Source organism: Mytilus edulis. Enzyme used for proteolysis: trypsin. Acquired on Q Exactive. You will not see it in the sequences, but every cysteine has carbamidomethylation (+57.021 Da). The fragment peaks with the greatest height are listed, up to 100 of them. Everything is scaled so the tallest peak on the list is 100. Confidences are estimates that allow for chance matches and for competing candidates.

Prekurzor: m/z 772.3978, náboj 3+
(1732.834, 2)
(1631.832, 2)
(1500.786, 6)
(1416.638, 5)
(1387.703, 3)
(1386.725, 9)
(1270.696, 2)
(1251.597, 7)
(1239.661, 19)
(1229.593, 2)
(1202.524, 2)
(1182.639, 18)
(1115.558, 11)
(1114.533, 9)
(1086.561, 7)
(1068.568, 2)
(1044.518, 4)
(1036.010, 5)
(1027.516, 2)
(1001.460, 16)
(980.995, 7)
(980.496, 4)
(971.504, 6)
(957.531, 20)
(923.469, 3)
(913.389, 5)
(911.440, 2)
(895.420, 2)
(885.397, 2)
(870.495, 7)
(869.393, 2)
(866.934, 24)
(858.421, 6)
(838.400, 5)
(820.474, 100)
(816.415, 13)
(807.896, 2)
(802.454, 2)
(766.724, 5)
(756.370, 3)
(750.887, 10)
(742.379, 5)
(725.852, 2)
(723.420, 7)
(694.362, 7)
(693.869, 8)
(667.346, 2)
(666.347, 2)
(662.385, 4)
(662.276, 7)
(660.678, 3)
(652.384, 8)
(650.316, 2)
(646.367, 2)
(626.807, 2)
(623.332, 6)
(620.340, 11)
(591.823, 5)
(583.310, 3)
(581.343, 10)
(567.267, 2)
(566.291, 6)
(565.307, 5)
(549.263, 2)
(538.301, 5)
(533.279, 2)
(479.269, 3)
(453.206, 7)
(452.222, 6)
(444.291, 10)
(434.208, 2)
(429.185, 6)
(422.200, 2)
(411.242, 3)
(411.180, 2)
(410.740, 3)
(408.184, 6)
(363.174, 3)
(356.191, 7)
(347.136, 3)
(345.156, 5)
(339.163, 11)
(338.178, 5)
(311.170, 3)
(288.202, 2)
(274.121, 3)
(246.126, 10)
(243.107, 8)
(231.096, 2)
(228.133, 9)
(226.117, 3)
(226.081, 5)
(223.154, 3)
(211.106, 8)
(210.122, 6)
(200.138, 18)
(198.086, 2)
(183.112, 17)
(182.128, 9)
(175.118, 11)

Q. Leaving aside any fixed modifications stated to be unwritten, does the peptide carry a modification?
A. Negative.

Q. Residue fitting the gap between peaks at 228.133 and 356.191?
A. The match is glutamine (Q): gap 128.058, residue mass 128.059.

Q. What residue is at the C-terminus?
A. It is arginine (R).

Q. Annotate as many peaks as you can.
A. 175.118 = y1 +R | 288.202 = y2 +L | 444.291 = y4 +GV | 581.343 = y5 +H | 652.384 = y6 +A | 723.420 = y7 +A | 820.474 = y8 +P | 410.740 = y8++ | 957.531 = y9 +H | 479.269 = y9++ | 1182.639 = y11 +PQ | 591.823 = y11++ | 1239.661 = y12 +G | 620.340 = y12++ | 1386.725 = y13 +F | 693.869 = y13++ | 750.887 = y14++ +N | 816.415 = y15++ +M | 866.934 = y16++ +T | 923.469 = y17++ +I | 980.496 = y18++ +N | 1044.518 = y19++ +Q | 228.133 = b2 +QV | 356.191 = b3 +Q | 583.310 = b5 +NI | 1068.568 = y10-NH3 | 742.379 = y14-NH3++ | 807.896 = y15-NH3++ | 858.421 = y16-NH3++ | 1036.010 = y19-NH3++ | 210.122 = b2-H2O | 211.106 = b2-NH3 | 338.178 = b3-H2O | 339.163 = b3-NH3 | 452.222 = b4-H2O | 453.206 = b4-NH3 | 565.307 = b5-H2O | 566.291 = b5-NH3 | 666.347 = b6-H2O | 911.440 = b8-H2O | 200.138 = a2 | 766.724 = parent-NH3+++ | 226.117 = internal-PQ | 243.107 = internal-QN | 347.136 = internal-TMN | 363.174 = internal-PQH | 434.208 = internal-QHPA | 533.279 = internal-PAAHGV | 411.242 = y8++ isotope | 980.995 = y18++ isotope

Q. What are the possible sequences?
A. {"QVQNITMNFGPQHPAAHGVLR": "almost certain, 99%"}